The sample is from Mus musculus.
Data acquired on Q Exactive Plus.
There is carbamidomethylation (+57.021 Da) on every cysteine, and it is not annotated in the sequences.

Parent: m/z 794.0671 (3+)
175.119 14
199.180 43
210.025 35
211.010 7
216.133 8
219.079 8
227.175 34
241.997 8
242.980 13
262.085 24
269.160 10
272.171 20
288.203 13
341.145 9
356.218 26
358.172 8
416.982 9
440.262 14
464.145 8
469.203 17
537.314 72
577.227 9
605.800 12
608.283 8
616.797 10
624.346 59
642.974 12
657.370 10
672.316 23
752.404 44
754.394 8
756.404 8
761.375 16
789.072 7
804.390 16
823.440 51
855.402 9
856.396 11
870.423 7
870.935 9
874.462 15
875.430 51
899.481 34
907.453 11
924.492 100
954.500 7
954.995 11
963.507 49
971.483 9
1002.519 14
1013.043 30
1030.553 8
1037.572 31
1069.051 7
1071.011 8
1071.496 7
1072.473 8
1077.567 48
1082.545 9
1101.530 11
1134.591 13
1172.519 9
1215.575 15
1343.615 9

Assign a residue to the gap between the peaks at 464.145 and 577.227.
The interval measures 113.082 and matches leucine or isoleucine (L/I), residue mass 113.084.

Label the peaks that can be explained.
175.12 = y1 +R; 272.17 = y2 +P; 440.26 = y4 +PA; 537.31 = y5 +P; 269.16 = y5^2; 624.35 = y6 +S; 752.40 = y7 +Q; 823.44 = y8 +A; 924.49 = y9 +T; 1037.57 = y10 +L; 262.09 = b2 +TC; 464.15 = b4 +SD; 577.23 = b5 +L; 804.39 = b7 +KV; 875.43 = b8 +A; 1101.53 = b10 +PE; 1215.58 = b11 +N; 608.28 = b11^2; 1343.62 = b12 +Q; 672.32 = b12^2; 907.45 = y9-NH3; 870.42 = b16-NH3^2; 341.15 = int PEN; 469.20 = int PENQ; 870.94 = b16-NH3^2 M+1

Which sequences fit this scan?
TCSDLKVAPENQLTAQSPPAPR [very high]

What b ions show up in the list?
b2, b4, b5, b7, b8, b10, b11 and b12.